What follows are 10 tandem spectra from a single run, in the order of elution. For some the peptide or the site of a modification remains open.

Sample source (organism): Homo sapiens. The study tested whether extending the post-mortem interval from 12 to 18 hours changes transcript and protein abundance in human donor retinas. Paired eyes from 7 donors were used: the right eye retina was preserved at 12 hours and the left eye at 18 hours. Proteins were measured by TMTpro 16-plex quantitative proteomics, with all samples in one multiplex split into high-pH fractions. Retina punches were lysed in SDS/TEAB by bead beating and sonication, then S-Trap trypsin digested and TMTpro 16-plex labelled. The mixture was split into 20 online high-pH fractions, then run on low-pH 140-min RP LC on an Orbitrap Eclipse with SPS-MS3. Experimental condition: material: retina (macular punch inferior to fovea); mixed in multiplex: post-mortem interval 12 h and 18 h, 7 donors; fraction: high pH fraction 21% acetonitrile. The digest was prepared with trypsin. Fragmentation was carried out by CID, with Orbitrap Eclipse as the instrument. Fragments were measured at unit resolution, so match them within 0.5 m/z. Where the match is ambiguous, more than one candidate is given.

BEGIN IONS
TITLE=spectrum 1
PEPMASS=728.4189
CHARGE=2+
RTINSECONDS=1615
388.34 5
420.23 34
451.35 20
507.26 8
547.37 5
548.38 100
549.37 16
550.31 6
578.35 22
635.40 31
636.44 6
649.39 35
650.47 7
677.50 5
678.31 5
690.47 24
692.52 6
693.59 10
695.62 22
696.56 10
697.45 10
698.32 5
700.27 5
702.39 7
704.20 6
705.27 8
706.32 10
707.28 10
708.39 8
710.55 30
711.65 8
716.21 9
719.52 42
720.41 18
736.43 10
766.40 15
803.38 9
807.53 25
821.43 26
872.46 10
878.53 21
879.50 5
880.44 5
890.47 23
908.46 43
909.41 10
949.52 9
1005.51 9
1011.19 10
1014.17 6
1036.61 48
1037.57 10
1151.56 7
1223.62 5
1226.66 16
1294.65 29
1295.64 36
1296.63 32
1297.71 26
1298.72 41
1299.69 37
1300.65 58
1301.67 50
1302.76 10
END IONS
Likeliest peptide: [TMTpro]-N[Deamidated]SAAATSPK[TMTpro] 99%
Theoretical neutral mass: 1454.8226 Da; Cleavages seen: 8 of 8
Peak annotations: 420.23 b1, 451.35 y1, 507.26 b2, 548.38 y2, 549.37 y2 M+1, 578.35 b3, 635.40 y3, 636.44 y3 M+1, 649.39 b4, 650.47 b4 M+1, 702.39 b5-18, 719.52 parent-18^2, 736.43 y4, 803.38 b6-18, 807.53 y5, 821.43 b6, 878.53 y6, 879.50 y6 M+1, 880.44 a7, 890.47 b7-18, 908.46 b7, 909.41 b7 M+1, 949.52 y7, 1005.51 b8, 1036.61 y8, 1037.57 y8 M+1

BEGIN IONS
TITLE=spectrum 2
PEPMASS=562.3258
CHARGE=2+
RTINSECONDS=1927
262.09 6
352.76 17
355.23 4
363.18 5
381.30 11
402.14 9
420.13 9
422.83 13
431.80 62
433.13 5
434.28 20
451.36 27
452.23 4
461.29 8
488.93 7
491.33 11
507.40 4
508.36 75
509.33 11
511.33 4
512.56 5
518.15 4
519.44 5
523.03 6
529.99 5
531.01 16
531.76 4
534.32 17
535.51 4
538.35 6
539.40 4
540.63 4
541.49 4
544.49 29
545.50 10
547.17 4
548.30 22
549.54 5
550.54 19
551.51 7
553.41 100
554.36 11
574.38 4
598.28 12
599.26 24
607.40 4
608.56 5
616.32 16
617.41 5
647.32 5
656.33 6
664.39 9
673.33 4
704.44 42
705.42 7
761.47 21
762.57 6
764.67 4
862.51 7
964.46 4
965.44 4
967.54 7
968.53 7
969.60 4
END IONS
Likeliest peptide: FNTGPVGK[TMTpro] 99%
Theoretical neutral mass: 1122.6358 Da; Cleavages seen: 6 of 7
Peak annotations: 262.09 b2, 352.76 y4^2, 363.18 b3, 381.30 y5^2, 402.14 b4-18, 420.13 b4, 422.83 y6-18^2, 431.80 y6^2, 434.28 y1-17, 451.36 y1, 452.23 y1 M+1, 491.33 y2-17, 508.36 y2, 509.33 y2 M+1, 553.41 parent-18^2, 598.28 b6-18, 599.26 b6-17, 607.40 y3, 616.32 b6, 617.41 b6 M+1, 656.33 b7-17, 673.33 b7, 704.44 y4, 705.42 y4 M+1, 761.47 y5, 762.57 y5 M+1, 862.51 y6

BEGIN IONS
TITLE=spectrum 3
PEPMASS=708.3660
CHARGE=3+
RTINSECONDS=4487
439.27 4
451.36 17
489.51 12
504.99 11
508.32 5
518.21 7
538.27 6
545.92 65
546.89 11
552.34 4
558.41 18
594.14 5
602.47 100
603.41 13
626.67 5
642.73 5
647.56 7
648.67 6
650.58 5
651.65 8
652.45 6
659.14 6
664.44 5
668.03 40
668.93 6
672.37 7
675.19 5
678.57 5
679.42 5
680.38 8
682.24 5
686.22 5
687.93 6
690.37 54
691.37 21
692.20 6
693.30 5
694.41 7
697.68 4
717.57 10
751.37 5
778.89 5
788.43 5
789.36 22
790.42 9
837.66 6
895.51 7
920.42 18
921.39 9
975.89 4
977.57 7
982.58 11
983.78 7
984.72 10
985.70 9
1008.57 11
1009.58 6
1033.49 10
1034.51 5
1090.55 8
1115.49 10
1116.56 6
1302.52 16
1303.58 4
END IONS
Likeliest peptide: [TMTpro]-LMQGDQILMVN[Deamidated]GEDVR 85%
Theoretical neutral mass: 2122.0723 Da; Cleavages seen: 6 of 15
Peak annotations: 518.21 y4, 545.92 b7^2, 602.47 b8^2, 668.03 b9^2, 672.37 y6-18, 690.37 y6, 691.37 y6 M+1, 717.57 b10^2, 789.36 y7, 790.42 y7 M+1, 920.42 y8, 921.39 y8 M+1, 977.57 b6, 1033.49 y9, 1034.51 y9 M+1, 1090.55 b7

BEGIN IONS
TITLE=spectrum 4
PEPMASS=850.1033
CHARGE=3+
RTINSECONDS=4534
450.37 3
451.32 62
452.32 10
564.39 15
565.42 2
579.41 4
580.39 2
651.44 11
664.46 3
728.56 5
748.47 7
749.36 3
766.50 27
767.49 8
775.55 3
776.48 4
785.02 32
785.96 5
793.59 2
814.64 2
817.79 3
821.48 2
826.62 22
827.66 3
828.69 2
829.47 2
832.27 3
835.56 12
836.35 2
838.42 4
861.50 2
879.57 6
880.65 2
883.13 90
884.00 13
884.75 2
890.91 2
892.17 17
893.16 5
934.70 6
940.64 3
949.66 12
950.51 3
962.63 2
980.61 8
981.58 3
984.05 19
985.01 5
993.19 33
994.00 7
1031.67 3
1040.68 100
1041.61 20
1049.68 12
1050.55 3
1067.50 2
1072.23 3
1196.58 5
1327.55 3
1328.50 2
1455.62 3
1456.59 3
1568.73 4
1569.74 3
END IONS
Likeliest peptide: [TMTpro]-TEDN[Deamidated]QSSEMQLTIDSLK[TMTpro] 45%; alternatively [TMTpro]-TEDNQ[Deamidated]SSEMQLTIDSLK[TMTpro] 40%
The fragments leave the site open.
Peak annotations under the best match: 451.32 y1, 452.32 y1 M+1, 564.39 y2, 565.42 y2 M+1, 651.44 y3, 664.46 b9^2, 766.50 y4, 767.49 y4 M+1, 785.02 b11^2 or y11^2, 826.62 b12-18^2, 835.56 b12^2, 861.50 y5-18, 879.57 y5, 880.65 y5 M+1, 883.13 b13-18^2, 892.17 b13^2, 949.66 b14^2, 962.63 y6-18, 984.05 b15-18^2, 993.19 b15^2, 1040.68 b16-18^2, 1049.68 b16^2, 1067.50 b7, 1072.23 y16^2, 1196.58 b8, 1327.55 b9, 1328.50 b9 M+1, 1455.62 b10, 1456.59 b10 M+1, 1568.73 b11, 1569.74 b11 M+1

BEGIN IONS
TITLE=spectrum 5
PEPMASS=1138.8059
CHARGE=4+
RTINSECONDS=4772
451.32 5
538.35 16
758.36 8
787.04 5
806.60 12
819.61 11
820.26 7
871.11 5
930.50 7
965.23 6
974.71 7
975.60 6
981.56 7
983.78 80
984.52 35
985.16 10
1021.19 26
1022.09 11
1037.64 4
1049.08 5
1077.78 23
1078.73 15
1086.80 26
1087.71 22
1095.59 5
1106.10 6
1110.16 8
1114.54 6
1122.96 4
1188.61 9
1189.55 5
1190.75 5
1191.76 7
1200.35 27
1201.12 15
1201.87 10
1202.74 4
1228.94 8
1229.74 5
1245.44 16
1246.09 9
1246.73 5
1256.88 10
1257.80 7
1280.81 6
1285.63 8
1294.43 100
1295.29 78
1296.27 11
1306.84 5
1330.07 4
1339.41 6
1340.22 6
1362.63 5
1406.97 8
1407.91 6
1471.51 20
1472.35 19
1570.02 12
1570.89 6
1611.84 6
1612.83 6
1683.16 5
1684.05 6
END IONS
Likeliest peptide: [TMTpro]-YVS[Phospho]SEGTEK[TMTpro]EEIMVQGMPQEPVNIEEGDGYSK[TMTpro] 30%; alternatively [TMTpro]-YVSS[Phospho]EGTEK[TMTpro]EEIMVQGMPQEPVNIEEGDGYSK[TMTpro] 30%; alternatively [TMTpro]-Y[Phospho]VSSEGTEK[TMTpro]EEIMVQGMPQEPVNIEEGDGYSK[TMTpro] 10%; alternatively [TMTpro]-YVSSEGT[Phospho]EK[TMTpro]EEIMVQGMPQEPVNIEEGDGYSK[TMTpro] 10%
The fragments leave the site open.
Peak annotations under the best match: 451.32 y1, 538.35 y2, 758.36 y4, 806.60 y12^2, 871.11 y13^2, 930.50 y6, 983.78 y15^2, 1021.19 b12^2, 1037.64 b13-98^2, 1049.08 y16^2, 1077.78 y17^2, 1086.80 b13^2, 1106.10 y24^3, 1188.61 y8, 1189.55 y8 M+1, 1200.35 b15^2, 1228.94 b16^2, 1245.44 b17-98^2, 1256.88 y20^2, 1294.43 b17^2, 1406.97 b19^2, 1471.51 b20^2, 1611.84 y12, 1612.83 y12 M+1, 1683.16 b24^2

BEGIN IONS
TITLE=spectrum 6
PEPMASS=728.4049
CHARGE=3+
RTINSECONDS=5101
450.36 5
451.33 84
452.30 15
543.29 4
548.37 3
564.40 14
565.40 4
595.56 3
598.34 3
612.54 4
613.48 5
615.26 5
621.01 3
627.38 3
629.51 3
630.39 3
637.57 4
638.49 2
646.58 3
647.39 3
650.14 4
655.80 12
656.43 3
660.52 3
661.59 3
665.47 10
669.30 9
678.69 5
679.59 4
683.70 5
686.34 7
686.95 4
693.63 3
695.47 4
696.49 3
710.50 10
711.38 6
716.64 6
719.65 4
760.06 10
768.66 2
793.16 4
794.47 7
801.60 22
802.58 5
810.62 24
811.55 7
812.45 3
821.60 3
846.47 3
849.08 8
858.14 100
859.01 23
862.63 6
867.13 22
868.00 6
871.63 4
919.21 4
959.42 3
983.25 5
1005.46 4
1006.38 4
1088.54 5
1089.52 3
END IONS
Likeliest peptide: TVQLTSSELESTLETLK[TMTpro] 99%
Theoretical neutral mass: 2182.1905 Da; Cleavages seen: 9 of 16
Peak annotations: 451.33 y1, 452.30 y1 M+1, 543.29 b5, 564.40 y2, 565.40 y2 M+1, 630.39 b6, 665.47 y3, 669.30 y9^2, 760.06 b14^2, 794.47 y4, 801.60 b15-18^2, 810.62 b15^2, 846.47 b8, 858.14 b16-18^2, 867.13 b16^2, 959.42 b9, 1088.54 b10, 1089.52 b10 M+1

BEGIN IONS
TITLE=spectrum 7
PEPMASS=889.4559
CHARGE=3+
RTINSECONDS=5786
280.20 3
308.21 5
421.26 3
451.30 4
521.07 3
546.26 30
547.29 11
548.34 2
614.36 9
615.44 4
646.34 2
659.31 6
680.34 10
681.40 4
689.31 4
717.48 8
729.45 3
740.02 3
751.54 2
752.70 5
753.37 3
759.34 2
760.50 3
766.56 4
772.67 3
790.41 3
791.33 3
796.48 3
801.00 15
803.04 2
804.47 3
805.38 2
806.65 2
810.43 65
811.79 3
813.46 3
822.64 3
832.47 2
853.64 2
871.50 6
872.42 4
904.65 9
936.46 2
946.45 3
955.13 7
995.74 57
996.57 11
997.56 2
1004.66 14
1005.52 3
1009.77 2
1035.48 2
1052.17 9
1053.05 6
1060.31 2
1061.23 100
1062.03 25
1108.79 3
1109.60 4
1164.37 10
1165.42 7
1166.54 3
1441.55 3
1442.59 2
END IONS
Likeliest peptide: [TMTpro]-EFVPSNAELDSENATVLPPIGY 60%
Peak annotations: 546.26 y5, 547.29 y5 M+1, 659.31 y6, 680.34 b3, 681.40 b3 M+1, 759.34 b4-18, 904.65 b14^2, 955.13 b15^2, 995.74 b16-18^2, 1004.66 b16^2, 1052.17 b17-18^2, 1061.23 b17^2, 1109.60 b18^2

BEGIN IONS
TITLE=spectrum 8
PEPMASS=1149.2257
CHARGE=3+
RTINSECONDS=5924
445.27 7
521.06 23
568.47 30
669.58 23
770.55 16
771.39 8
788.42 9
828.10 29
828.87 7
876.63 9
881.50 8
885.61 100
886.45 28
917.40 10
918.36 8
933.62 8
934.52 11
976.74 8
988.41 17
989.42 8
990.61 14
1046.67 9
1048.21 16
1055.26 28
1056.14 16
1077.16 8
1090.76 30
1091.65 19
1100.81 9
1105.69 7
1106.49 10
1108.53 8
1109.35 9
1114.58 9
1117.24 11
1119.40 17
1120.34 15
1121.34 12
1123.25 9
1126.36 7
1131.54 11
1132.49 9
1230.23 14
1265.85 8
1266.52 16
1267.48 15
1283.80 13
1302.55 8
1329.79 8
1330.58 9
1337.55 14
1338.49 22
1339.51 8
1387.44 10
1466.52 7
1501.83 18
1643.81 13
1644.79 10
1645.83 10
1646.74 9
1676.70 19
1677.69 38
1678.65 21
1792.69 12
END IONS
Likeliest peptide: [TMTpro]-SK[TMTpro]PVDSDSDDDPLEAFMAEVEDQAAR 99%
Theoretical neutral mass: 3444.6488 Da; Cleavages seen: 12 of 25
Peak annotations: 445.27 y4, 568.47 b5^2, 669.58 b7^2 or y12^2, 770.55 b9^2, 788.42 y7, 828.10 b10^2, 885.61 b11^2, 917.40 y8, 988.41 y9, 989.42 y9 M+1, 990.61 b13^2, 1055.26 b14^2 or y19^2, 1090.76 b15^2, 1119.40 y10, 1266.52 y11, 1267.48 y11 M+1, 1302.55 y24-18^2, 1329.79 b19^2, 1337.55 y12, 1466.52 y13, 1676.70 y15

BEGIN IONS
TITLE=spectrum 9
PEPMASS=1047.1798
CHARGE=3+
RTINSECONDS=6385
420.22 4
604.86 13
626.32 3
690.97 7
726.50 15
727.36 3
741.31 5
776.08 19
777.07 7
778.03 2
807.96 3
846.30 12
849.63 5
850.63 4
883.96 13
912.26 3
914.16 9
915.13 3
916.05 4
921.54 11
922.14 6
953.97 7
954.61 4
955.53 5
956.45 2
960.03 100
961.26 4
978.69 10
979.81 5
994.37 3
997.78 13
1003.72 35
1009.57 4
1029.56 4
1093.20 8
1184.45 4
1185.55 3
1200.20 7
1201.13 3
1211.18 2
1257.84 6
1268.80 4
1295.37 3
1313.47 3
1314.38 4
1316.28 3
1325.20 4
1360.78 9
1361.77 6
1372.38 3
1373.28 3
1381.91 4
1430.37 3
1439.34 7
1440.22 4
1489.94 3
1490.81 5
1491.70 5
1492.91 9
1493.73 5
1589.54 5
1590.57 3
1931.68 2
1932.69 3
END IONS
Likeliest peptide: [TMTpro]-DK[TMTpro]PSGDTAAVFEEGGDVDDLLDMI plus a sodium ion in place of a proton (+21.982 Da), site not determined 90%
Peak annotations: 420.22 b1, 604.86 b6^2, 626.32 y5, 690.97 b8^2, 726.50 b9^2, 741.31 y6, 776.08 b10^2, 849.63 b11^2, 914.16 b12^2, 921.54 a3, 955.53 y8, 956.45 y8 M+1, 960.03 b22^3, 978.69 b13^2, 1003.72 b23^3, 1093.20 b16^2, 1184.45 y11, 1185.55 y11 M+1, 1200.20 b18^2, 1257.84 b19^2, 1313.47 y12, 1314.38 b20^2, 1360.78 y23^2, 1439.34 b22^2, 1589.54 y14, 1590.57 y14 M+1, 1931.68 y18, 1932.69 y18 M+1

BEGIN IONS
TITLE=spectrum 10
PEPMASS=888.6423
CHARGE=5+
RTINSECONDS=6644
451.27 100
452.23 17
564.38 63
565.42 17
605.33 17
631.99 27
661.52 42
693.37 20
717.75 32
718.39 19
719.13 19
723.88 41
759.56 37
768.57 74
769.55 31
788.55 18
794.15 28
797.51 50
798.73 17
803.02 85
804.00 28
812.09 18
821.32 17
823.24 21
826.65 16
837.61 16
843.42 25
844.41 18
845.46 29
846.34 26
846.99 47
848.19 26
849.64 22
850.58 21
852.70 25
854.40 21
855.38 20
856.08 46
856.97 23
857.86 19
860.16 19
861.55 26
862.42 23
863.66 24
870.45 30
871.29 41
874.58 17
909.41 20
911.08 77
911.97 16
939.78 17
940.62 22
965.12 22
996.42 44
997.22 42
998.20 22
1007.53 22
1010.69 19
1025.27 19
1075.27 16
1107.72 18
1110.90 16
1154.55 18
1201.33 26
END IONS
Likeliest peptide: [TMTpro]-QGLEAM[Oxidation]EEILTSSEPLDPAEVGDLFYDC[Carbamidomethyl]VDTEIK[TMTpro] as its M+1 isotope 75%; alternatively [TMTpro]-QGLEAMEEILTSSEP[Oxidation]LDPAEVGDLFYDC[Carbamidomethyl]VDTEIK[TMTpro] as its M+1 isotope 5%; alternatively [TMTpro]-QGLEAMEEILTSSEPLDP[Oxidation]AEVGDLFYDC[Carbamidomethyl]VDTEIK[TMTpro] as its M+1 isotope 5%
The fragments leave the site open.
Peak annotations under the best match: 451.27 y1, 452.23 y1 M+1, 564.38 y2, 565.42 y2 M+1, 693.37 y3, 723.88 y9^2, 794.15 y4, 797.51 y10^2, 909.41 y5